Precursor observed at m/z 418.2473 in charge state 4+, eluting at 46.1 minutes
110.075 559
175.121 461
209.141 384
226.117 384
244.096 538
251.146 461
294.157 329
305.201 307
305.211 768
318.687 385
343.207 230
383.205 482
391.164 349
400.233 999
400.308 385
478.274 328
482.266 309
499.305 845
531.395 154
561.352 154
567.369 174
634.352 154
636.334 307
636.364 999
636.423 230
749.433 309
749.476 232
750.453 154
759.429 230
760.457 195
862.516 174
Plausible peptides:
#1 (itraq8)-LFENLLHVGPAR 0.99
Elemental formula: C70[13C]7H124N21[15N]O19 | Theoretical neutral mass: 1668.9618 Da | Explained intensity: 58% | Bond coverage: 7 of 11 | From protein: KASH domain-containing protein (SYNE3, A0ABI7XMI5) | Position in protein: 986-997 | Measured neutral mass: 1668.960 Da | Residues whose order the peaks leave open: L1-N4, P10-A11
Annotated peaks: imm. H 110.075; y1 175.121; internal EN 244.096; internal HVG 294.157; y6^2+ 318.687; y3 343.207; y4-NH3 383.205; internal FEN 391.164; y4 400.233; y5-NH3 482.266; y5 499.305; y6 636.364; y7 749.433; y8 862.516

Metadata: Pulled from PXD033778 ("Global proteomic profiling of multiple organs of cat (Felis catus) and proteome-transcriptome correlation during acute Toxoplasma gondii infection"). Sample from Felis catus. Sample details: time: 7 days post-infection. The digest was prepared with trypsin. The mass spectrometer was TripleTOF 5600.